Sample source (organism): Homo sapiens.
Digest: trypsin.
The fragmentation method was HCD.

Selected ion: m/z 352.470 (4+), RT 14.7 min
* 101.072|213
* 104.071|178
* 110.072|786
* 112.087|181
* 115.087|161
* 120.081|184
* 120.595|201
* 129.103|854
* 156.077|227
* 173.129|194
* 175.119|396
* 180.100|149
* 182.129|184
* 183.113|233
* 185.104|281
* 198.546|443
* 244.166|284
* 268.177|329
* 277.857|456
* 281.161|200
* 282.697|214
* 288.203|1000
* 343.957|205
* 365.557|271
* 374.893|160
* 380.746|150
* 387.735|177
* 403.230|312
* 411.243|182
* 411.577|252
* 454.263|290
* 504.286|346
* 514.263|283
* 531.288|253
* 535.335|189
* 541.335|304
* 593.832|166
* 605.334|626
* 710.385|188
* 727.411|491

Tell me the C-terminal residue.
It is arginine (R).

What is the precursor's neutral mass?
Using (m/z − 1.00728) × 4, the mass is 1405.851 Da.

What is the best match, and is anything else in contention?
KRPAVKPVQDLR
Confidence in the match: 0.99
Other contenders: none close

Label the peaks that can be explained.
288.203 → y2
727.411 → y6
175.119 → y1
268.177 → b2-17
403.230 → y3
514.263 → y4-17
531.288 → y4
101.072 → immonium Q
535.335 → b5-17
710.385 → y6-17
112.087 → immonium R-17
374.893 → y10^3
380.746 → b7-17^2